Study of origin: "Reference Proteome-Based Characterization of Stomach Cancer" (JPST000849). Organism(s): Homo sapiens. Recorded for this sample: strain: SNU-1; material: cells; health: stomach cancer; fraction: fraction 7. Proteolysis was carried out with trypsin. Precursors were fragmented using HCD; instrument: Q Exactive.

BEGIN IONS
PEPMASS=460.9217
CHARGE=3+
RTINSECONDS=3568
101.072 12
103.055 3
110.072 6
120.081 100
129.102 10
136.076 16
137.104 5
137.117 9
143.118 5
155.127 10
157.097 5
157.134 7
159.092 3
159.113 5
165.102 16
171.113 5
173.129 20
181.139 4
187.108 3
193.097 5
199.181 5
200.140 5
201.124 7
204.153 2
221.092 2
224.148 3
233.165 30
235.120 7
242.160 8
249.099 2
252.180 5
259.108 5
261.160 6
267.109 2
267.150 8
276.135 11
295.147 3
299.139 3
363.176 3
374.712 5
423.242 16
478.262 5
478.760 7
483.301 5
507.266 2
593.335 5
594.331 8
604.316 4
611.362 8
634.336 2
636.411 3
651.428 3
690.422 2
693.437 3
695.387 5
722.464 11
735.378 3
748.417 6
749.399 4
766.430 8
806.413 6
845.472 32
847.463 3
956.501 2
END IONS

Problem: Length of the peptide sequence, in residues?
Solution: Number of residues: 12.

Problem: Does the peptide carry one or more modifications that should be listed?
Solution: Yes, it is modified: a heavy SILAC label on K12.

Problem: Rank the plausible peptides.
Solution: {"LFFQPHQAGLSK[+8.0142]": "99%"}

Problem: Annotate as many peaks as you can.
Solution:
101.07 Imm-Q
110.07 Imm-H
120.08 Imm-F
137.12 y(1)-H2O
143.12 int(GL-CO)
155.13 y(1)
171.11 int(GL)
173.13 int(LS-CO)
201.12 int(LS)
224.15 y(2)-H2O
233.17 a(2)
235.12 int(PH)
242.16 y(2)
261.16 b(2)
276.14 int(FQ)
363.18 int(QPH)
374.71 y(7) 2+
423.24 y(8) 2+
478.26 y(9)-H2O 2+
478.76 y(9)-NH3 2+
483.30 y(5)
594.33 y(6)-NH3
604.32 int(PHQAGL)
611.36 y(6)
634.34 y(11) 2+
748.42 y(7)
845.47 y(8)
956.50 y(9)-NH3

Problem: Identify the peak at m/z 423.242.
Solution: At m/z 423.242: y(8) 2+, corresponding to the last 8 residues (PHQAGLSK), charge 2+.

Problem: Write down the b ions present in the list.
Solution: b2.

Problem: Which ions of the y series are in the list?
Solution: y1, y2, y5, y6, y7, y8 and y11.

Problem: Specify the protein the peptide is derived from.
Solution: Ubiquitin-like modifier-activating enzyme 5 (UBA5, Q9GZZ9), residues 116 to 127.